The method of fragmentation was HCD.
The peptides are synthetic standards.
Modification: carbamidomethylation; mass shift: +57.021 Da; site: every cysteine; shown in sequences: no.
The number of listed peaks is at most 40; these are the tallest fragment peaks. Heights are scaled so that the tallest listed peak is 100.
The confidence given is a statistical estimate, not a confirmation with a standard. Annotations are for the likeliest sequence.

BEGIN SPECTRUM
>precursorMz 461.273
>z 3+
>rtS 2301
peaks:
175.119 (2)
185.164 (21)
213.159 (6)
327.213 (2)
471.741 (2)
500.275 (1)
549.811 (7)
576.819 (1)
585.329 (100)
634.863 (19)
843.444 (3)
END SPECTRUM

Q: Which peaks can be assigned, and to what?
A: y1+ at 175.119 | a2+ at 185.164 | b2+ at 213.159 | internal-AVR at 327.213 | y9++ at 500.275 | y10++ at 549.811 | y11-NH3++ at 576.819 | y11++ at 585.329 | y12++ at 634.863 | y8+ at 843.444

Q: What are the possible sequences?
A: LVAVRPGWSGALR
P(correct): 99%

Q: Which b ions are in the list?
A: b2.

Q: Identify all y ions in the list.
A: y1, y8, y9, y10, y11 and y12.